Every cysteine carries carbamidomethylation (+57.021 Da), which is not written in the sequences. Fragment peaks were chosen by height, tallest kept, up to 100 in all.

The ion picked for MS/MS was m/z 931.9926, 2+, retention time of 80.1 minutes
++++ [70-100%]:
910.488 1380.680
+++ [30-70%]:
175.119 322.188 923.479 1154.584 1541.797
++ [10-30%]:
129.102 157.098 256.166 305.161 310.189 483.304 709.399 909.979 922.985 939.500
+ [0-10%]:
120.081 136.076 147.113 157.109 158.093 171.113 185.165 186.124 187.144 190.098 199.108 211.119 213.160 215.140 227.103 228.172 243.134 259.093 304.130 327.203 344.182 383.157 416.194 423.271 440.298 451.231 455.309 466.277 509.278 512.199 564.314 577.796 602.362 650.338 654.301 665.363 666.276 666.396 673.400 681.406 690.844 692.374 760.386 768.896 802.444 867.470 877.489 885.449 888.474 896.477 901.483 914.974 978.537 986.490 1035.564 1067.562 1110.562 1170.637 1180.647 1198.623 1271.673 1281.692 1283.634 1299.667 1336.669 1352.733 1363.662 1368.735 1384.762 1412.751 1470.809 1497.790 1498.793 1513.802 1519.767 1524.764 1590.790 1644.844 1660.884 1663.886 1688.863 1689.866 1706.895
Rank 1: [+43.0058]-LVARPEPATGYTLEFR, near certain, 99%
PTMs: carbamylation on the N-terminus
Chemical formula: C84H131N23O25
Precursor error: +1.1 ppm
Intensity explained: 68%
Protein match: Fascin (FSCN1, Q16658)
Location: 202-217
Protein's organism: Homo sapiens
Order taken from the database: P7-A8
Assignments: 175.119: y1, 322.188: y2, 451.231: y3, 564.314: y4, 665.363: y5, 885.449: y7, 986.490: y8, 1154.584: y10, 577.796: y10^2, 1283.634: y11, 1380.680: y12, 690.844: y12^2, 768.896: y13^2, 1706.895: y15, 157.098: b1, 256.166: b2, 327.203: b3, 483.304: b4, 709.399: b6, 877.489: b8, 978.537: b9, 1035.564: b10, 1198.623: b11, 1299.667: b12, 650.338: b12^2, 1412.751: b13, 1541.797: b14, 1688.863: b15, 157.109: y1-H2O, 158.093: y1-NH3, 305.161: y2-NH3, 1363.662: y12-NH3, 1519.767: y13-NH3, 760.386: y13-NH3^2, 1590.790: y14-NH3, 1689.866: y15-NH3, 466.277: b4-NH3, 692.374: b6-NH3, 509.278: b10-H2O^2, 1524.764: b14-NH3, 129.102: a1, 228.172: a2, 455.309: a4, 681.406: a6, 1271.673: a12, 1384.762: a13, 1513.802: a14, 922.985: parent-H2O^2, 923.479: parent-NH3^2, 171.113: VA internal, 187.144: TL-CO internal, 199.108: PE-CO internal, 215.140: TL internal, 227.103: PE internal, 243.134: LE internal, 344.182: TLE internal, 120.081: immonium F, 136.076: immonium Y

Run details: Taxon: Homo sapiens. Sample conditions: clinical group: histologically normal; time: fetal; material: heart; extract: basic reversed-phase peptide fractionation; method: basic reversed-phase fractionation, LTQ Orbitrap Elite; fraction: 10. Protease used: trypsin. Tandem mass spectra were obtained by HCD.